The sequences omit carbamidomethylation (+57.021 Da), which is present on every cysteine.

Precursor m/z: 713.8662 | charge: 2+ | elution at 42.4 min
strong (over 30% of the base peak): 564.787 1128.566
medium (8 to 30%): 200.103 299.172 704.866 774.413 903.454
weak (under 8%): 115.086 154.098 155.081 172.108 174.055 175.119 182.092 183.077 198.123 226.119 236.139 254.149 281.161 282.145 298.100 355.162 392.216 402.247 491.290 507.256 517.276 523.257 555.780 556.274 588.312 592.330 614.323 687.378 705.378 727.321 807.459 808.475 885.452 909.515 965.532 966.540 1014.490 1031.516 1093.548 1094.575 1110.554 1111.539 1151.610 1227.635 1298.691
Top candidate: QAVPQESVADLNR (confidence 0.99)
Mods: none
Calculated monoisotopic mass: 1425.7212 Da
Error: -2.4 ppm
Matched intensity: 90%
Bonds covered: 10 of 12
From protein: Perforin-like protein PLP1 (PLP1, S8F8Y9)
Protein positions: 434-446
Observed mass: 1425.718 Da
Labelled peaks:
175.119: y1 +R
402.247: y3 +LN
517.276: y4 +D
588.312: y5 +A
687.378: y6 +V
774.413: y7 +S
903.454: y8 +E
1031.516: y9 +Q
1128.566: y10 +P
564.787: y10++
1227.635: y11 +V
614.323: y11++
200.103: b2 +QA
299.172: b3 +V
885.452: y8-H2O
1014.490: y9-NH3
1110.554: y10-H2O
1111.539: y10-NH3
555.780: y10-H2O++
556.274: y10-NH3++
182.092: b2-H2O
183.077: b2-NH3
281.161: b3-H2O
282.145: b3-NH3
507.256: b5-NH3
172.108: a2
704.866: precursor-H2O++
198.123: internal-PQ-CO
226.119: internal-PQ
355.162: internal-PQE

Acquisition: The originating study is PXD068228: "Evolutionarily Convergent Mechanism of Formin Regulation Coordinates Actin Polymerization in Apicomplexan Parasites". Organism(s): Toxoplasma gondii ME49. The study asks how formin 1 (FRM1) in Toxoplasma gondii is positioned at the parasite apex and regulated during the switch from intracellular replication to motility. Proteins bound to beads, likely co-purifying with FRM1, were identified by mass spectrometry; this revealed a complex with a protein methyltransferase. Sample conditions: strain: ME49; extract: in-gel tryptic digest. Cleavage enzyme: trypsin. Data were collected on Orbitrap Eclipse.